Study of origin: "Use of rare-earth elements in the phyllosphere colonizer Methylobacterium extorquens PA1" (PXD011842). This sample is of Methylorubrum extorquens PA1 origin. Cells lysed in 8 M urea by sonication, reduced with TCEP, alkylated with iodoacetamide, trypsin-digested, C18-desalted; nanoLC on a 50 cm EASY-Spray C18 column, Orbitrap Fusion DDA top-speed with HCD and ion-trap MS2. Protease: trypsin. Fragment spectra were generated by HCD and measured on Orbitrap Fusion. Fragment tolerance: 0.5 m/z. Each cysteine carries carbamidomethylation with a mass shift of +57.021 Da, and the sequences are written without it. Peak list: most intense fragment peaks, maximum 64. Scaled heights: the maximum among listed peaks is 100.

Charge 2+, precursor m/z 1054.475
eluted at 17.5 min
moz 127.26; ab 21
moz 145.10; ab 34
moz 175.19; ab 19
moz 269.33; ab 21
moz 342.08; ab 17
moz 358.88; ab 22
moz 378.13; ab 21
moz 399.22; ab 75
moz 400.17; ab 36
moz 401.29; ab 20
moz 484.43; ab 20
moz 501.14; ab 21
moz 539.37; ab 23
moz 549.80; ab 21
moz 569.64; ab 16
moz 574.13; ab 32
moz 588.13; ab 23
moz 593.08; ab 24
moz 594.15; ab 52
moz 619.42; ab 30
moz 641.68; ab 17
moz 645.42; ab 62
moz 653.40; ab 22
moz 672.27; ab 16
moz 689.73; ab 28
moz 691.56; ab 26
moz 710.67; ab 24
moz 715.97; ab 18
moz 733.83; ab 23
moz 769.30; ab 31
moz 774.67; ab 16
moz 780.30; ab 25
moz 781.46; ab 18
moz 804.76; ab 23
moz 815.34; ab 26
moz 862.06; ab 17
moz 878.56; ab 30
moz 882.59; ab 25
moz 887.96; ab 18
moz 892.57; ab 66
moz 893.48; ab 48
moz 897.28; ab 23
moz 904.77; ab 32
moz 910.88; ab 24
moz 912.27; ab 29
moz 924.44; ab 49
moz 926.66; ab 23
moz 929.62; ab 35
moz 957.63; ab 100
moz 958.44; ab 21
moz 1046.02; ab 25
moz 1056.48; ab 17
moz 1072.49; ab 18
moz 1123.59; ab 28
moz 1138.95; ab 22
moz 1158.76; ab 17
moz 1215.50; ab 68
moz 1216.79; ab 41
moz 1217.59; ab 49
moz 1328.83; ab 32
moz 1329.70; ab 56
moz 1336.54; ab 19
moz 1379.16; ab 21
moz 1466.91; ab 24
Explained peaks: y1 = 175.19, y6 = 619.42, y9 = 892.57, y12 = 1215.50, y13 = 1328.83, y14++ = 733.83, y15++ = 769.30, y16++ = 804.76, y17++ = 862.06, b5 = 501.14, b8 = 780.30, b12 = 1216.79, b5-NH3 = 484.43
Top hit: AAQDDAAHLHADGSEGQTASR - 0.99
Modifications: none
Elemental formula: C83H130N30O35
Monoisotopic mass: 2106.9315 Da
Explained intensity: 22%
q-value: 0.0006
Precursor neutral mass: 2106.935 Da